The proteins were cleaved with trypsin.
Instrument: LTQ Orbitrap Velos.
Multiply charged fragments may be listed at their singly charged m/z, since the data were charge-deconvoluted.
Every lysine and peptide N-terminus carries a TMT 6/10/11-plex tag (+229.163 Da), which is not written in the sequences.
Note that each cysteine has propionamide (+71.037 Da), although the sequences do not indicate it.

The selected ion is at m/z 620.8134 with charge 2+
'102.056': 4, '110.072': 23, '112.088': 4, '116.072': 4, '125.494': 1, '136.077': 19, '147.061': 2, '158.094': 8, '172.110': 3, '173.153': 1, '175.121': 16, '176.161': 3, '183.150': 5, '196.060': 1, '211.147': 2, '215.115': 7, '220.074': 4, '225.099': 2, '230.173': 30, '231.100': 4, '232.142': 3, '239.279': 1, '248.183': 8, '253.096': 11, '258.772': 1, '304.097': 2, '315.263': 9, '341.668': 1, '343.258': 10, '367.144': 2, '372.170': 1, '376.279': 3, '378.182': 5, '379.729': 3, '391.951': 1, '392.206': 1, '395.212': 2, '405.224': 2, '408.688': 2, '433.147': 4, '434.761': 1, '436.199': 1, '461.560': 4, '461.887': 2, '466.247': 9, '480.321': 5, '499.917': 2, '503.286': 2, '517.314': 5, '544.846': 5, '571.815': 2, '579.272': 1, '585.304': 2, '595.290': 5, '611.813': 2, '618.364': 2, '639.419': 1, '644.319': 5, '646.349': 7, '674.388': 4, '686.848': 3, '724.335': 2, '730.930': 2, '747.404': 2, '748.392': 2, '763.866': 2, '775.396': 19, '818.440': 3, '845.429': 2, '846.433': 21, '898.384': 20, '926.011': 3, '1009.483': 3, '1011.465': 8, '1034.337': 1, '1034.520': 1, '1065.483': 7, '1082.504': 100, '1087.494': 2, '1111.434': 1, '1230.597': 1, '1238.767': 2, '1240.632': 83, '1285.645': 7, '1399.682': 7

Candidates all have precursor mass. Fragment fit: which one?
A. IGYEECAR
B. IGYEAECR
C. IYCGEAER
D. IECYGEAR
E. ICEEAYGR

(E)
Tally of matched b and y ions: 3 for A, 3 for B, 3 for C, 5 for D and 10 for E.

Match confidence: almost certain
Peak identities:
prec: 1240.632
tag ion: 230.173
b5: 846.433
y7: 898.384
b4: 775.396
imm Y: 136.077
y1: 175.121
b1: 343.258
a1: 315.263
y4: 466.247
y1-NH3: 158.094
b3: 646.349
y2-NH3: 215.115
y3-NH3: 378.182
y5: 595.290
imm E: 102.056
internal CEE: 433.147
imm R-NH3: 112.088
a5: 818.440
y2: 232.142
a4: 747.404
y6: 724.335
prec-H2O^2: 611.813
y3: 395.212